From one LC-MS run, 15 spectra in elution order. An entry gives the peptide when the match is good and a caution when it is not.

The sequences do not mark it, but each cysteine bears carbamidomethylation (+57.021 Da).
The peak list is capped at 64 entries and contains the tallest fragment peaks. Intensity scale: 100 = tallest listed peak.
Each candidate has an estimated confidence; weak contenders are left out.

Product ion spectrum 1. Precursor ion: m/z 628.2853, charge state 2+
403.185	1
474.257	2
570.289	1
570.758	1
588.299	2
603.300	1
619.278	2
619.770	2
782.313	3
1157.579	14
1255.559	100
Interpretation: LRS[Phospho]SEEPTEK
P(correct): 0.30
Other contenders: LRSS[Phospho]EEPTEK (0.30)
The doubt is over which residue is modified.
Identified fragments (top candidate): 474.257 y4, 603.300 y5, 619.278 precursor-H2O^2+, 619.770 precursor-NH3^2+, 782.313 b6, 1255.559 precursor

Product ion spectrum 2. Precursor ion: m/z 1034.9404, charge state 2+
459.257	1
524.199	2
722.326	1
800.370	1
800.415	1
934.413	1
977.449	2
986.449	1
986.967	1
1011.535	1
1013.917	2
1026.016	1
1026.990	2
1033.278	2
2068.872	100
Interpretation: DS[Phospho]PSKSSAEAQTPEDTPNK
P(correct): 0.20
Other contenders: DSPSKSSAEAQT[Phospho]PEDTPNK (0.20); DSPSKS[Phospho]SAEAQTPEDTPNK (0.10); DSPSKSS[Phospho]AEAQTPEDTPNK (0.05)
The doubt is over which residue is modified.
Identified fragments (top candidate): 459.257 y4, 800.370 y7, 2068.872 precursor

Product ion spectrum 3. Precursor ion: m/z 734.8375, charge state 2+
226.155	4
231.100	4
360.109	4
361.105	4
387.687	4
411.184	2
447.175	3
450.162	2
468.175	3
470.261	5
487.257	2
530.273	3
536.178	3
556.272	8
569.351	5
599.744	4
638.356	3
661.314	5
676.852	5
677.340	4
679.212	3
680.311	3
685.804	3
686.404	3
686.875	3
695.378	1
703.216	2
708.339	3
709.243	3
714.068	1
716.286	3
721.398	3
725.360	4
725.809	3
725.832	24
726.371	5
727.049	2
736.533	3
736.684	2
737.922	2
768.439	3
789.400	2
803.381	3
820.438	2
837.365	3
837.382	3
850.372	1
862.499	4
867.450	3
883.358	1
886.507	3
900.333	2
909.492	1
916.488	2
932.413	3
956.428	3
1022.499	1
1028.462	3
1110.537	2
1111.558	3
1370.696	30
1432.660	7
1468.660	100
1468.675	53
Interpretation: ETSEGKTS[Phospho]PSPIR
P(correct): 0.70
Other contenders: ETSEGKT[Phospho]SPSPIR (0.20)
The doubt is over which residue is modified.
Protein's organism: Homo sapiens
Identified fragments (top candidate): 231.100 b2, 447.175 b4, 569.351 y5, 638.356 y6-H3PO4, 661.314 y12-H2O^2+, 725.832 precursor-H2O^2+, 837.382 y7, 900.333 b8, 1022.499 y9, 1468.675 precursor

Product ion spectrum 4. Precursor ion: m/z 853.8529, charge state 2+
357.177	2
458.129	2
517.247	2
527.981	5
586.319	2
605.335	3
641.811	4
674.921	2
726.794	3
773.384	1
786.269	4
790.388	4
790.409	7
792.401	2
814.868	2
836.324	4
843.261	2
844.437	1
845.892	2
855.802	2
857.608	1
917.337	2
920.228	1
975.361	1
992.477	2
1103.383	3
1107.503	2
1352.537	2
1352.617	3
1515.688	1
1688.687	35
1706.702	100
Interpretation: EQVY[Phospho]DAMGEKEEAK
P(correct): 0.90
Molecular formula: C68H108N17O30PS
Monoisotopic mass: 1705.6906 Da
Protein's organism: Homo sapiens
Identified fragments: 357.177 b3, 586.319 y5-H2O, 786.269 b6, 790.388 y7, 992.477 y9, 1103.383 b9, 1107.503 y10, 1706.702 precursor

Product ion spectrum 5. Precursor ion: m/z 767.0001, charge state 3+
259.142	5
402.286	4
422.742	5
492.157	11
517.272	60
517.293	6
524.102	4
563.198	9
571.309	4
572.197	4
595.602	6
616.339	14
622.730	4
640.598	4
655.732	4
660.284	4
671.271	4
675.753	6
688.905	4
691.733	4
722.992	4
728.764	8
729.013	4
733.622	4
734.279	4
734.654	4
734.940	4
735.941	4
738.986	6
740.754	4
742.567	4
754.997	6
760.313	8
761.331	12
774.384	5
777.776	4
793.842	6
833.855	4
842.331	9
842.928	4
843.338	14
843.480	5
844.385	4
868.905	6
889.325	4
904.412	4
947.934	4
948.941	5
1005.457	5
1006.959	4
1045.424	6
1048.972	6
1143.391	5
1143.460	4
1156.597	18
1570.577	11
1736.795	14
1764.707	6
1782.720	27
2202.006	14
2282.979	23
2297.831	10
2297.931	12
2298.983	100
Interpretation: DSSDSADGRAT[Phospho]PSENLVPSSAR
P(correct): 0.90
Molecular formula: C87H144N29O42P
Monoisotopic mass: 2297.9761 Da
Protein's organism: Homo sapiens
Identified fragments: 259.142 y5^2+, 492.157 b5, 517.272 y5, 563.198 b6, 572.197 b11^2+, 616.339 y6, 655.732 b13-NH3^2+, 728.764 b14^2+, 761.331 precursor-NH3^3+, 842.331 b16^2+, 843.480 y8, 868.905 y16^2+, 904.412 y17^2+, 947.934 y18^2+, 1005.457 y19^2+, 1045.424 b11-H3PO4, 1048.972 y20^2+, 1143.391 b11, 1156.597 y11, 1570.577 b15, 1736.795 y16, 1764.707 b17-H2O, 1782.720 b17, 2298.983 precursor

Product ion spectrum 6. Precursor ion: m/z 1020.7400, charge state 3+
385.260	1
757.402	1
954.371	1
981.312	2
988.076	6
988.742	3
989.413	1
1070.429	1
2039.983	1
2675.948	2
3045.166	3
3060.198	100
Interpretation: SQSDLDDQHDY[Phospho]DSVASDEDTDQEPLR
P(correct): 0.25
Other contenders: SQSDLDDQHDYDSVAS[Phospho]DEDTDQEPLR (0.10); SQSDLDDQHDYDSVASDEDT[Phospho]DQEPLR (0.10); SQS[Phospho]DLDDQHDYDSVASDEDTDQEPLR (0.05)
The doubt is over which residue is modified.
Identified fragments (top candidate): 385.260 y3, 988.076 precursor-H3PO4^3+, 2675.948 b23, 3060.198 precursor

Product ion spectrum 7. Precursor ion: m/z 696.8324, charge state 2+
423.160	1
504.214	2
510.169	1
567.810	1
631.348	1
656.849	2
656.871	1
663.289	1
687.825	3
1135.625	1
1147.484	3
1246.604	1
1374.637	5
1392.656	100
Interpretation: REPT[Phospho]VSSFYVK
P(correct): 0.40
Other contenders: REPTVSSFY[Phospho]VK (0.10); REPTVS[Phospho]SFYVK (0.05); REPTVSS[Phospho]FYVK (0.05)
The doubt is over which residue is modified.
Identified fragments (top candidate): 663.289 b5, 687.825 precursor-H2O^2+, 1147.484 b9, 1392.656 precursor

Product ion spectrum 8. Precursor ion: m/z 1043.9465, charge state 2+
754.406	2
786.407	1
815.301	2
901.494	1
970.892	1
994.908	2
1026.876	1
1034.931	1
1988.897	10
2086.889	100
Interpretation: KQEETAVLEEDS[Phospho]ADWEK
P(correct): 0.60
Identified fragments: 786.407 b7, 815.301 y6, 970.892 b16^2+, 1034.931 precursor-H2O^2+, 2086.889 precursor

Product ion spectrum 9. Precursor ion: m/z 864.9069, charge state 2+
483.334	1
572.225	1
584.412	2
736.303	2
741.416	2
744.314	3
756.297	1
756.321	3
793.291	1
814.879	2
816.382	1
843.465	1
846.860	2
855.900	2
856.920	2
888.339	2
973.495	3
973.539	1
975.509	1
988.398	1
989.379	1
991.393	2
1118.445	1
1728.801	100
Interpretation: KLQLEETMPSPY[Phospho]GR
P(correct): 0.70
Other contenders: KLQLEETMPS[Phospho]PYGR (0.20)
The doubt is over which residue is modified.
Protein's organism: Homo sapiens
Identified fragments (top candidate): 483.334 b4, 572.225 y4, 741.416 b6, 744.314 y12^2+, 756.297 y6, 855.900 precursor-H2O^2+, 973.495 b8, 988.398 y8, 1728.801 precursor

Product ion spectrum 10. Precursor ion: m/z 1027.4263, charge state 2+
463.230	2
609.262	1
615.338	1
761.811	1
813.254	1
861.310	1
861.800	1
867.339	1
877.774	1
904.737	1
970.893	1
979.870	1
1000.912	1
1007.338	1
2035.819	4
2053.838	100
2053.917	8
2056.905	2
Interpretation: LPEIEEYY[Phospho]DGNTSSNSR
P(correct): 0.20
Other contenders: LPEIEEYYDGNTS[Phospho]SNSR (0.15); LPEIEEY[Phospho]YDGNTSSNSR (0.10); LPEIEEYYDGNT[Phospho]SSNSR (0.10)
The doubt is over which residue is modified.
Identified fragments (top candidate): 463.230 y4, 970.893 y16^2+, 2053.838 precursor

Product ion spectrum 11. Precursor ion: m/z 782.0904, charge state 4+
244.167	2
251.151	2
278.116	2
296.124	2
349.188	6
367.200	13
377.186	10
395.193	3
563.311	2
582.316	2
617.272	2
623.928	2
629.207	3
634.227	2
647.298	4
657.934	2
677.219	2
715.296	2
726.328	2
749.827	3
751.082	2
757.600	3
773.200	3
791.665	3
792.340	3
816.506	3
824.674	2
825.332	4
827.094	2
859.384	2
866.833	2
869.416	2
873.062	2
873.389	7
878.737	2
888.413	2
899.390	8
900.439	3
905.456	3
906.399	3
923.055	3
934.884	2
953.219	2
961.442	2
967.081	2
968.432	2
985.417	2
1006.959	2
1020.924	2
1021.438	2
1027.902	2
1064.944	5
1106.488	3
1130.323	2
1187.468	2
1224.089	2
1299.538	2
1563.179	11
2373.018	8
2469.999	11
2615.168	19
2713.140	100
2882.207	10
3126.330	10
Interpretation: EPSVPASCAVSATYERS[Phospho]PS[Phospho]PAHLPDDPK
P(correct): 0.55
Other contenders: EPSVPASCAVSATY[Phospho]ERS[Phospho]PSPAHLPDDPK (0.15); EPSVPASCAVSATY[Phospho]ERSPS[Phospho]PAHLPDDPK (0.15)
The doubt is over which residue is modified.
Protein's organism: Homo sapiens
Identified fragments (top candidate): 244.167 y2, 251.151 internal HL, 296.124 b3-H2O, 395.193 b4-H2O, 749.827 y27^4+, 757.600 precursor-H3PO4^4+, 899.390 b9, 923.055 b25^3+, 934.884 y15^2+, 967.081 y26^3+, 985.417 b18^2+, 1020.924 y17^2+, 1299.538 y23-H2O^2+, 1563.179 precursor^2+, 2615.168 y24-H3PO4, 2713.140 y24, 2882.207 b26

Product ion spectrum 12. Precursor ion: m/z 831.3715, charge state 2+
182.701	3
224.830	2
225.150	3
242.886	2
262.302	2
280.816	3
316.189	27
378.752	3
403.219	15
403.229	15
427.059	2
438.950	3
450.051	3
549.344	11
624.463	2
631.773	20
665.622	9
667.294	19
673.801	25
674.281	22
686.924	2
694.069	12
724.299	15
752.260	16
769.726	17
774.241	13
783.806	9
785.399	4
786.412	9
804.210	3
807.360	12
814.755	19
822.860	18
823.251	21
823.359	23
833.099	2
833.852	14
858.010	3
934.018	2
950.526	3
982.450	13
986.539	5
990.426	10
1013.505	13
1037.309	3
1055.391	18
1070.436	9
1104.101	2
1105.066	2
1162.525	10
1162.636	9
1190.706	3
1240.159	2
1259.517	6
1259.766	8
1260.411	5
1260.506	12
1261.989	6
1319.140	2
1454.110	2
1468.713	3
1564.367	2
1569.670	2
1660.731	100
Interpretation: TLTSPGDLDIY[Phospho]SGDK
P(correct): 0.65
Other contenders: TLTSPGDLDIYS[Phospho]GDK (0.25)
The doubt is over which residue is modified.
Protein's organism: Homo sapiens
Identified fragments (top candidate): 316.189 b3, 403.219 b4, 724.299 y13^2+, 785.399 b8, 822.860 precursor-NH3^2+, 823.359 precursor-NH3^2+ iso1, 990.426 y8, 1013.505 b10, 1259.517 y11

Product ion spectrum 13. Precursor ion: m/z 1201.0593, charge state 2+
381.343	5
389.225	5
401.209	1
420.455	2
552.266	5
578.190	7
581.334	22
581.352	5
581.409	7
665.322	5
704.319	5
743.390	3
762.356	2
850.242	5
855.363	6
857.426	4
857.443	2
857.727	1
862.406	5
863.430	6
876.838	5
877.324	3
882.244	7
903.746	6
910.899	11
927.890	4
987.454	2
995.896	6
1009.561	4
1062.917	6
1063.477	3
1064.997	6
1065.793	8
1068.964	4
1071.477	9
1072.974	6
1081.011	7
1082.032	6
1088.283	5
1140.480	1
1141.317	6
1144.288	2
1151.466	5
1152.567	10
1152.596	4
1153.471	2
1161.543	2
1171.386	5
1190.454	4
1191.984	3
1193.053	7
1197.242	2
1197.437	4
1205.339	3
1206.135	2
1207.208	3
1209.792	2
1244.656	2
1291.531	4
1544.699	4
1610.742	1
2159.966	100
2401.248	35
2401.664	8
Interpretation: IQPLEPDSPTGLS[Phospho]ENPTPATEK
P(correct): 0.55
Identified fragments: 552.266 internal PLEPD, 581.334 b5, 704.319 y13-NH3^2+, 743.390 y7, 857.443 y8, 863.430 b8-NH3, 910.899 y17^2+, 1071.477 y20-H2O^2+, 1153.471 y10, 1544.699 b14, 2159.966 y20

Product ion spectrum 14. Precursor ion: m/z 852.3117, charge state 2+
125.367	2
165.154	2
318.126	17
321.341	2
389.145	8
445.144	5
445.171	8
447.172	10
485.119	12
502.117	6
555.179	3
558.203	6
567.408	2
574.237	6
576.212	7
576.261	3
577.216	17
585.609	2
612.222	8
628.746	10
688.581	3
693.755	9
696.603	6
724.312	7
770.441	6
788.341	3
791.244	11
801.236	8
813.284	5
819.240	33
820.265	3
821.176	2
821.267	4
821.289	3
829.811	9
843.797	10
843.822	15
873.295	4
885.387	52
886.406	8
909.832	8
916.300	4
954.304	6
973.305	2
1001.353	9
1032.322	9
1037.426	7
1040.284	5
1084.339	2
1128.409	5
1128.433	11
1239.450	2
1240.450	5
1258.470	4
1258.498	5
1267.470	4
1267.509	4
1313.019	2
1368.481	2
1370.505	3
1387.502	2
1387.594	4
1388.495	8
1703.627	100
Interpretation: MWEEY[Phospho]PDVY[Phospho]GVR
P(correct): 0.99
Molecular formula: C71H100N16O27P2S
Monoisotopic mass: 1702.6140 Da
Protein's organism: Homo sapiens
Identified fragments: 318.126 b2, 445.171 internal WEE, 447.172 b3, 558.203 b4-H2O, 574.237 y4, 576.212 b4, 693.755 y10^2+, 788.341 y6, 791.244 a5, 801.236 b5-H2O, 819.240 b5, 843.797 precursor-NH3^2+, 885.387 y7, 916.300 b6, 1128.409 y8, 1239.450 y9-H2O, 1240.450 y9-NH3, 1368.481 y10-H2O, 1703.627 precursor

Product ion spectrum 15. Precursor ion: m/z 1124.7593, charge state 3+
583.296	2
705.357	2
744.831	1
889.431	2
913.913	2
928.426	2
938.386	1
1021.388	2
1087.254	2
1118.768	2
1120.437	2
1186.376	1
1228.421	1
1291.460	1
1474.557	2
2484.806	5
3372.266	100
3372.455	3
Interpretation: YFDTNS[Phospho]EVEEES[Phospho]EEDEDYIPSEDWKK
P(correct): 0.20
Other contenders: YFDT[Phospho]NSEVEEES[Phospho]EEDEDYIPSEDWKK (0.15); YFDTNS[Phospho]EVEEESEEDEDY[Phospho]IPSEDWKK (0.10); YFDT[Phospho]NSEVEEESEEDEDY[Phospho]IPSEDWKK (0.05)
The doubt is over which residue is modified.
Identified fragments (top candidate): 583.296 y9^2+, 705.357 y5, 889.431 y7, 938.386 b8-H3PO4, 1118.768 precursor-H2O^3+, 3372.266 precursor

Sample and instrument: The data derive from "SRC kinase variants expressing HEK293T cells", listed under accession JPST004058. Derived from Homo sapiens. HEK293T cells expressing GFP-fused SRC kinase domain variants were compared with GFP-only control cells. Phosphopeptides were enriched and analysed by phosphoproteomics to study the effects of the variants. The sample: strain: HEK293T; material: cell lysate; extract: TiO2 phosphopeptide enrichment. Enzyme used for proteolysis: trypsin.